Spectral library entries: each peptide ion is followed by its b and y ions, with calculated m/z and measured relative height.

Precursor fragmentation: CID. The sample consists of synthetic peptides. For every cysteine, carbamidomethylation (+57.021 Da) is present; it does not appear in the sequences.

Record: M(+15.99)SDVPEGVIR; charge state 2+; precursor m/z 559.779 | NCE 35
175.119	38	y1
235.075	76	b2
287.171	12	y5²⁺
288.203	71	y2
335.698	40	y6²⁺
350.102	133	b3
385.232	37	y7²⁺
387.271	16	y3
444.293	55	y4
449.170	364	b4
486.261	9	y9²⁺
546.223	11	b5
573.336	13	y5
670.388	999	y6
675.265	13	b6
732.287	7	b7
769.457	111	y7
831.355	46	b8
884.484	105	y8
944.439	22	b9
971.516	21	y9

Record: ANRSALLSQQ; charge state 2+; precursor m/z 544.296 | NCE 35
186.087	3	b2
275.135	63	y2
307.174	1	b6²⁺
342.188	36	b3
362.167	549	y3
407.233	9	b8²⁺
429.220	19	b4
451.756	1	y8²⁺
471.262	68	b9²⁺
475.251	213	y4
500.258	94	b5
588.335	77	y5
613.342	283	b6
659.372	16	y6
726.426	999	b7
746.404	39	y7
813.458	204	b8
902.505	12	y8
941.516	276	b9

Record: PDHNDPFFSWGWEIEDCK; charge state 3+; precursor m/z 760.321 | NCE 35
213.087	3	b2
276.110	21	y4²⁺
290.112	28	b5²⁺
307.143	242	y2
332.652	46	y5²⁺
350.146	54	b3
397.173	45	y6²⁺
412.172	55	b7²⁺
422.170	175	y3
464.189	50	b4
485.706	153	b8²⁺
490.213	145	y7²⁺
518.724	83	y8²⁺
529.222	155	b9²⁺
551.213	480	y4
579.216	337	b5
611.763	280	y9²⁺
622.262	288	b10²⁺
650.773	449	b11²⁺
655.280	258	y10²⁺
664.297	664	y5
676.269	39	b6
728.814	357	y11²⁺
743.812	510	b12²⁺
793.340	667	y6
802.348	53	y12²⁺
808.334	475	b13²⁺
823.337	168	b7
850.874	471	y13²⁺
864.876	432	b14²⁺
908.388	34	y14²⁺
929.397	577	b15²⁺
965.409	68	y15²⁺
970.405	284	b8
979.419	607	y7
986.910	451	b16²⁺
1033.939	91	y16²⁺
1036.440	999	y8
1057.437	333	b9
1066.926	117	b17²⁺
1091.452	17	y17²⁺
1222.520	121	y9
1243.517	76	b10
1300.538	92	b11
1309.552	214	y10
1456.620	36	y11
1486.617	10	b12
1615.660	9	b13

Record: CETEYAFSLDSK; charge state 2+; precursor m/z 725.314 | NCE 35
234.145	109	y2
290.081	297	b2
348.682	36	y6²⁺
349.172	140	y3
384.200	24	y7²⁺
391.128	203	b3
462.256	184	y4
520.171	252	b4
530.253	25	y9²⁺
549.288	845	y5
580.777	76	y10²⁺
645.298	141	y11²⁺
683.234	548	b5
696.356	781	y6
754.271	212	b6
767.393	825	y7
901.340	301	b7
930.457	802	y8
988.372	88	b8
1059.499	560	y9
1101.456	117	b9
1160.547	999	y10
1216.483	135	b10
1289.590	28	y11
1303.515	103	b11

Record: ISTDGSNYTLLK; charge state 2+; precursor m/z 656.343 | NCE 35
201.123	125	b2
260.197	157	y2
302.171	14	b3
373.281	152	y3
376.221	3	y6²⁺
417.198	243	b4
419.737	2	y7²⁺
448.248	17	y8²⁺
474.219	381	b5
474.329	381	y4
505.761	25	y9²⁺
561.251	37	b6
637.392	260	y5
675.294	50	b7
751.435	295	y6
838.358	424	b8
838.467	424	y7
895.488	999	y8
939.405	53	b9
1010.515	579	y9
1052.490	103	b10
1111.563	962	y10
1165.573	166	b11
1198.595	334	y11

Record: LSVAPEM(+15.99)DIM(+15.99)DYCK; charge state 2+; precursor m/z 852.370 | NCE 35
300.192	37	b3
307.143	31	y2
371.229	105	b4
468.282	5	b5
470.207	66	y3
480.694	1	y7²⁺
554.211	2	y8²⁺
585.234	64	y4
597.324	7	b6
618.733	2	y9²⁺
667.259	999	y10²⁺
702.778	683	y11²⁺
732.269	75	y5
744.360	14	b7
752.312	142	y12²⁺
795.828	34	y13²⁺
845.353	39	y6
859.387	3	b8
960.380	61	y7
972.471	21	b9
1107.416	42	y8
1119.506	30	b10
1234.533	63	b11
1236.458	26	y9
1333.511	956	y10
1397.596	28	b12
1404.548	88	y11
1503.616	4	y12
1557.627	26	b13
1590.648	1	y13

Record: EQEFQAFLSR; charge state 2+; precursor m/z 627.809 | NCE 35
175.119	3	y1
258.108	46	b2
262.151	516	y2
297.174	7	y5²⁺
361.203	16	y6²⁺
375.235	990	y3
387.151	53	b3
434.737	23	y7²⁺
499.259	80	y8²⁺
522.303	855	y4
534.219	40	b4
563.288	27	y9²⁺
593.341	999	y5
662.278	30	b5
721.399	594	y6
733.315	66	b6
868.468	329	y7
880.384	67	b7
993.468	184	b8
997.510	246	y8
1080.500	49	b9
1125.569	4	y9

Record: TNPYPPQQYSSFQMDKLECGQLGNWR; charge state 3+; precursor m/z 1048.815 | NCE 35
313.151	3	b3
323.177	1	y5²⁺
361.198	2	y2
387.206	3	y6²⁺
475.241	1	y3
476.214	43	b4
532.263	7	y4
560.254	2	y9²⁺
573.267	4	b5
645.347	7	y5
670.320	1	b6
680.843	8	y11²⁺
738.357	4	y12²⁺
773.405	2	y6
798.378	4	b7
803.877	5	y13²⁺
830.427	6	y7
867.906	5	y14²⁺
926.437	4	b8
941.440	8	y15²⁺
956.930	5	b16²⁺
990.457	14	y8
1028.472	5	y17²⁺
1077.994	4	b18²⁺
1089.500	1	b9
1110.004	10	y18²⁺
1119.500	5	y9
1176.532	5	b10
1186.520	2	b20²⁺
1232.584	3	y10
1238.063	4	y20²⁺
1250.549	6	b21²⁺
1263.564	4	b11
1286.589	61	y21²⁺
1335.115	999	y22²⁺
1335.602	999	b23²⁺
1360.679	5	y11
1392.623	3	b24²⁺
1410.632	4	b12
1416.647	41	y23²⁺
1465.173	166	y24²⁺
1475.706	2	y12
1485.663	4	b25²⁺
1538.691	3	b13
1606.746	1	y13
1669.732	1	b14
1784.758	1	b15
1881.873	1	y15
1912.853	1	b16

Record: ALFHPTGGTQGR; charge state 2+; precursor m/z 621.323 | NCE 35
175.119	1	y1
185.128	3	b2
232.140	3	y2
288.148	1	y6²⁺
332.197	5	b3
334.182	1	b6²⁺
360.199	4	y3
387.199	31	y8²⁺
391.203	1	b8²⁺
455.728	135	y9²⁺
461.247	5	y4
469.256	240	b4
518.268	12	y5
529.262	97	y10²⁺
534.267	4	b11²⁺
566.309	14	b5
575.290	41	y6
585.804	23	y11²⁺
667.356	11	b6
676.337	61	y7
724.378	5	b7
773.390	999	y8
781.399	3	b8
882.447	5	b9
910.449	64	y9
1010.505	8	b10
1057.517	13	y10
1067.527	7	b11
1170.601	1	y11

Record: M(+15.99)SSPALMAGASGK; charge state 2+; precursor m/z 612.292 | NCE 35
204.134	13	y2
235.075	265	b2
291.166	53	y3
311.155	9	y7²⁺
322.107	98	b3
362.203	24	y4
403.215	9	y9²⁺
419.159	121	b4
419.225	121	y5
451.742	96	y10²⁺
490.197	209	b5
490.262	209	y6
495.258	121	y11²⁺
603.281	990	b6
621.302	188	y7
734.321	190	b7
734.387	190	y8
805.358	87	b8
805.424	87	y9
862.380	22	b9
902.476	999	y10
933.417	40	b10
989.508	198	y11
1020.449	21	b11
1076.541	32	y12
1077.470	41	b12

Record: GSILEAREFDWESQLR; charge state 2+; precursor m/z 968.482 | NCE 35
288.203	4	y2
371.229	4	b4
416.262	9	y3
500.271	7	b5
502.264	8	b9²⁺
503.294	94	y4
559.777	18	b10²⁺
571.309	14	b6
605.280	5	y9²⁺
632.336	30	y5
652.817	15	b11²⁺
683.331	13	y10²⁺
717.338	7	b12²⁺
718.849	924	y11²⁺
727.410	37	b7
783.371	26	y12²⁺
818.416	999	y6
856.452	34	b8
881.426	32	b15²⁺
896.455	49	y14²⁺
933.442	42	y7
939.971	71	y15²⁺
1003.521	13	b9
1080.511	52	y8
1118.548	906	b10
1209.553	46	y9
1304.627	12	b11
1365.655	10	y10
1433.670	84	b12
1436.692	7	y11
1520.702	8	b13
1565.734	1	y12
1648.760	24	b14
1761.844	25	b15
1791.902	2	y14
1878.934	4	y15